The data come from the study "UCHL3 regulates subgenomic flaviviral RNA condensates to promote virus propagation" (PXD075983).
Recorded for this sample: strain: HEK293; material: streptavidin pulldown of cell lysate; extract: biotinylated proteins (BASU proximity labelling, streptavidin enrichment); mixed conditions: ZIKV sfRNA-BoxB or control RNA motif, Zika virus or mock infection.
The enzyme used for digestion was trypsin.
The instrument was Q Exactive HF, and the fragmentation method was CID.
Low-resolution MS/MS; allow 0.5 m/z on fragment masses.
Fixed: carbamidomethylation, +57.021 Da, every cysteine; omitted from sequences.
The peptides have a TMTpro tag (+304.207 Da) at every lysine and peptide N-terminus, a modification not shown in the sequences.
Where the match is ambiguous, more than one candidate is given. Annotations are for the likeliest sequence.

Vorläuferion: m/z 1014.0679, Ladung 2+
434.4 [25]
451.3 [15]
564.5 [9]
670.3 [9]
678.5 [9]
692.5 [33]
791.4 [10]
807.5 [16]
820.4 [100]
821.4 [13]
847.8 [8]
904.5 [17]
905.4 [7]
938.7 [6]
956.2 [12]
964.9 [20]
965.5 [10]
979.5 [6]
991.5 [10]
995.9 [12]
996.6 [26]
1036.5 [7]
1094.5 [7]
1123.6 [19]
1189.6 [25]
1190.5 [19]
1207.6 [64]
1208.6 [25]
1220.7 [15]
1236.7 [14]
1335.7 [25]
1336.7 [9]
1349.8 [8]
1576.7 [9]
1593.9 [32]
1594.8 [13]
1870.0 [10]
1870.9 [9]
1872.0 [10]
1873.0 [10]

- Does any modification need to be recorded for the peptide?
  None to report.

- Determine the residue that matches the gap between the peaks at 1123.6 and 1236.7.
  The difference is 113.1, which corresponds to leucine or isoleucine (L/I), residue mass 113.1.

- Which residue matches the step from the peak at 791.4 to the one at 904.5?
  Peak-to-peak difference 113.1; matches leucine or isoleucine (L/I), residue mass 113.1.

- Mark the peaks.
  451.3 y1
564.5 y2
692.5 y4
807.5 y5
979.5 y7
1036.5 y8
1123.6 y9
1236.7 y10
1349.8 y11
1593.9 y13
678.5 b3
791.4 b4
904.5 b5
991.5 b6
1220.7 b9
1335.7 b10
1576.7 b13
434.4 b1 or y1-NH3
905.4 b5+i
1336.7 b10+i
1594.8 y13+i

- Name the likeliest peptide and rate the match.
  EPFLLSGGDDGALK
Estimated confidence: very strong

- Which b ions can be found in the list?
  b3, b4, b5, b6, b9, b10 and b13.

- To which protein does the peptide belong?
  Glutamate-rich WD repeat-containing protein 1 (GRWD1, Q9BQ67), residues 320 to 333.

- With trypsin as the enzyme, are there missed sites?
  None.